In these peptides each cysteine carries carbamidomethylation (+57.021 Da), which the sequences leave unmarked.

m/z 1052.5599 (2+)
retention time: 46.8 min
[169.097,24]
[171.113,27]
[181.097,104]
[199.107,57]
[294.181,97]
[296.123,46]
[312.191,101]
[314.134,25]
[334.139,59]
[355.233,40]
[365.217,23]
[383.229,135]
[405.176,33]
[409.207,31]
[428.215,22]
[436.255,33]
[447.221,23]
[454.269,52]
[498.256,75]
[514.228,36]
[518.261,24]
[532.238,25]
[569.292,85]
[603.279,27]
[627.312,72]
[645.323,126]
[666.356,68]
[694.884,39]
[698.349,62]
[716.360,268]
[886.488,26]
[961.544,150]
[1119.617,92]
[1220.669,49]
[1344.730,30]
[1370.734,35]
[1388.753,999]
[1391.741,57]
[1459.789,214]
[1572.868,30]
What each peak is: 169.097 [AP internal], 171.113 [GL internal], 181.097 [PT-H2O internal], 199.107 [PT internal], 294.181 [PTL-H2O internal], 296.123 [DPT-H2O internal], 312.191 [PTL internal], 314.134 [DPT internal], 334.139 [b3], 383.229 [PTLA internal], 428.215 [PATGT internal], 514.228 [b5-H2O], 532.238 [b5], 627.312 [b6-H2O], 645.323 [b6], 666.356 [y6], 694.884 [y14²⁺], 698.349 [b7-H2O], 716.360 [b7], 961.544 [y9], 1119.617 [y11], 1220.669 [y12], 1370.734 [y14-H2O], 1388.753 [y14], 1459.789 [y15], 1572.868 [y16]
Best hit: AFDPTLAPATGTPVVGGLTYR
How sure: fairly confident
Modified residues: none; Theoretical neutral mass: 2103.1001 Da; Bonds covered: 8 of 20; Organism: Homo sapiens; Residues whose order the peaks leave open: A1-D3, P4-T5, P8-A9, G11-T12, P13-V15, G16-R21

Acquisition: The sample was prepared from Homo sapiens. Ions fragmented via HCD.